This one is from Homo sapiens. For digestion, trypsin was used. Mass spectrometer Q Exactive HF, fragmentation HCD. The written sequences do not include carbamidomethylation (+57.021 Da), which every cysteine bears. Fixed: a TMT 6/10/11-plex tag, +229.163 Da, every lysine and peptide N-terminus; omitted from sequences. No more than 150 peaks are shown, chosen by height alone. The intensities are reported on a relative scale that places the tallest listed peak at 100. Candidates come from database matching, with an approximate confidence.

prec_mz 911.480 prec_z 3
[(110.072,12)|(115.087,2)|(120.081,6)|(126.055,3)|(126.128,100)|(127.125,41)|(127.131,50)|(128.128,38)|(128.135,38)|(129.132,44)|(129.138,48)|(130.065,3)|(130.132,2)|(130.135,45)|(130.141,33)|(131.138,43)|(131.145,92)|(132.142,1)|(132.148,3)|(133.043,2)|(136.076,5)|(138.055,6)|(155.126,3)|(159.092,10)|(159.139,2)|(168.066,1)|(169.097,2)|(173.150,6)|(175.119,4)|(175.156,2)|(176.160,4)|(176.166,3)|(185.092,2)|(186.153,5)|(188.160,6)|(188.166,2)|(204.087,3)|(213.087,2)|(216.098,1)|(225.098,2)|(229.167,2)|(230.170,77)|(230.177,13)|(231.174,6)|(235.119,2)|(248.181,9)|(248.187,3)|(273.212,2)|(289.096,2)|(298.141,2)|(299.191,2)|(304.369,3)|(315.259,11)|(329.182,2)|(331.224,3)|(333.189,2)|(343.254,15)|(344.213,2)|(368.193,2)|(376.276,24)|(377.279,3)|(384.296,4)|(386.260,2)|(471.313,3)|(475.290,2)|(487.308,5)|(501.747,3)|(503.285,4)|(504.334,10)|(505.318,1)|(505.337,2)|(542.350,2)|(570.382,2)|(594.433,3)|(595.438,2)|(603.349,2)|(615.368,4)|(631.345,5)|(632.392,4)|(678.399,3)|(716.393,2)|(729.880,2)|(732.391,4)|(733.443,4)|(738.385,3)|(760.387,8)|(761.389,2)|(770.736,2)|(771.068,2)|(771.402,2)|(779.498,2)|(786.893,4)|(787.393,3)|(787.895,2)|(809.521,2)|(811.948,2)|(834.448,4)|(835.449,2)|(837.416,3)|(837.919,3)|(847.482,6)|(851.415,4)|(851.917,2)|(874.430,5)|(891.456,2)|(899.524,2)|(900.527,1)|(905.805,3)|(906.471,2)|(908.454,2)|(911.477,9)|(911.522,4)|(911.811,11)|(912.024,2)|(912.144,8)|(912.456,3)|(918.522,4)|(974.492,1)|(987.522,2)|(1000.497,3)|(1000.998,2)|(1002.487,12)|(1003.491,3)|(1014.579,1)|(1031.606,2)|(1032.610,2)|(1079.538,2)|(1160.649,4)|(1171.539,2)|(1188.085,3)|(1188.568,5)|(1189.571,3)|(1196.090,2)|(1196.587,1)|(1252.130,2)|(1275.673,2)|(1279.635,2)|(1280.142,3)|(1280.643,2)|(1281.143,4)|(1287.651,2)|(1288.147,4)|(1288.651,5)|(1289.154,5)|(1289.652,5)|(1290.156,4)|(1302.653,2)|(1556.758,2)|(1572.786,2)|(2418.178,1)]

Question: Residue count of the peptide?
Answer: It contains 18 residues.

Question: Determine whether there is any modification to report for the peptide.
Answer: No modifications to list.

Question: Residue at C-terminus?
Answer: K, that is, lysine.

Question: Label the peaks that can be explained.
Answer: y1+ +K 376.276 | y2+ +Q 504.334 | y3+ +Q 632.392 | y4+ +T 733.443 | y5+ +N 847.482 | y6+ +A 918.522 | y7+ +L 1031.606 | y8+ +E 1160.649 | y9+ +D 1275.673 | y10++ +R 716.393 | b1+ +L 343.254 | b2+ +C 503.285 | b3+ +Q 631.345 | b4+ +E 760.387 | b5+ +N 874.430 | b6+ +Q 1002.487 | b7+ +W 1188.568 | b10+ +LRD 1572.786 | b10++ 786.893 | b11++ +E 851.415 | b14++ +LAN 1000.497 | y2-NH3+ 487.308 | y3-NH3+ 615.368 | y7-NH3+ 1014.579 | b7-NH3+ 1171.539 | a1+ 315.259 | a2+ 475.290 | a3+ 603.349 | a4+ 732.391 | a6+ 974.492 | precursor-NH3+++ 905.805 | precursor+++ 911.477 | imm(C(cam)) 133.043 | imm(W) 159.092 | whole tag 230.170 | tag reporter 126.128 | tag reporter 127.125 | tag reporter 127.131 | tag reporter 128.128 | tag reporter 128.135 | tag reporter 129.132 | tag reporter 129.138 | tag reporter 130.132 | tag reporter 130.135 | tag reporter 130.141 | tag reporter 131.138 | tag reporter 131.145 | tag reporter isotope 132.142 | tag reporter isotope 132.148 | whole tag isotope 231.174 | y1+ isotope 377.279 | y2+ isotope 505.337 | b4+ isotope 761.389 | b10++ isotope 787.393 | b10++ 2nd isotope 787.895 | b11++ isotope 851.917 | precursor+++ isotope 911.811 | precursor+++ 2nd isotope 912.144 | b14++ isotope 1000.998 | b6+ isotope 1003.491 | y7+ isotope 1032.610 | b7+ isotope 1189.571

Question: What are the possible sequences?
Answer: LCQENQWLRDELANTQQK
ID confidence: 0.99

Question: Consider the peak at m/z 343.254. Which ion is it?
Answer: The ion b1+ gives the peak at m/z 343.254; it corresponds to the first residue (L), charge 1+.